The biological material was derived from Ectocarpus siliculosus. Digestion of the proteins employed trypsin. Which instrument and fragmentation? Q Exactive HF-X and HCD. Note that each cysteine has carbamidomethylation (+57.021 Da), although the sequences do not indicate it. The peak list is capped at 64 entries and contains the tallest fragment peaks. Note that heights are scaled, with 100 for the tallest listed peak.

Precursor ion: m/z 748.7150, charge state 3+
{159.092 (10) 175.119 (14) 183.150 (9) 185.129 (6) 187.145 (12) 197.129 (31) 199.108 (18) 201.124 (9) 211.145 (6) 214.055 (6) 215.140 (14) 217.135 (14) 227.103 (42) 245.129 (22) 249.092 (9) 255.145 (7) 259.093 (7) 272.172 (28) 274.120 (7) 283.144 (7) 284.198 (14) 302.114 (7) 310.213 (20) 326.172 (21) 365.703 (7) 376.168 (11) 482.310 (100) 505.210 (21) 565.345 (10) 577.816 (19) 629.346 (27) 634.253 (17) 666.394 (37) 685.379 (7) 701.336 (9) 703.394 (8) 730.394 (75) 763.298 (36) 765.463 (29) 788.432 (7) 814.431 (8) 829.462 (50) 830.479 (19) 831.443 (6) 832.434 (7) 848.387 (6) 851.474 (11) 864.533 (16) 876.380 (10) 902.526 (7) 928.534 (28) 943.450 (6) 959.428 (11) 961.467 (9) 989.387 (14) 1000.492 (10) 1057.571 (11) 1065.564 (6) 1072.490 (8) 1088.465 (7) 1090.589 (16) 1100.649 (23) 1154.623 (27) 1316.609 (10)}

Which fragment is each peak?
175.119 (y1 +R); 272.172 (y2 +P); 482.310 (y4 +PI); 629.346 (y5 +M[+15.9949]); 730.394 (y6 +T); 365.703 (y6^2); 829.462 (y7 +V); 928.534 (y8 +V); 1057.571 (y9 +E); 1154.623 (y10 +P); 577.816 (y10^2); 215.140 (b2 +IT); 703.394 (b6); 832.434 (b7 +E); 961.467 (b8 +E); 1316.609 (b11 +EPE); 255.145 (y2-17); 565.345 (y5-64); 666.394 (y6-64); 765.463 (y7-64); 864.533 (y8-64); 197.129 (b2-18); 310.213 (b3-18); 685.379 (b6-18); 943.450 (b8-18); 187.145 (a2); 183.150 (internal LP-28); 199.108 (internal EP-28); 201.124 (internal VT); 211.145 (internal LP); 217.135 (internal PF-28); 227.103 (internal EP); 245.129 (internal PF); 249.092 (internal TM[+15.9949]); 259.093 (internal EE); 326.172 (internal PEV); 376.168 (internal PFM); 505.210 (internal PFME); 634.253 (internal PFMEE); 763.298 (internal PFMEEE)

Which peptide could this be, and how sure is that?
ITLPFMEEEPEVVTM[+15.9949]PIPR (0.99)

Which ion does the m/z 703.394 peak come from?
The peak at m/z 703.394 is the ion b6, which here means the first 6 residues (ITLPFM), charge 1+.

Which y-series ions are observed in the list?
y1, y2, y4, y5, y6, y7, y8, y9 and y10.

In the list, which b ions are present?
b2, b6, b7, b8 and b11.

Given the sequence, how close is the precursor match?
Calculated m/z 748.7145 implies an error of +0.6 ppm.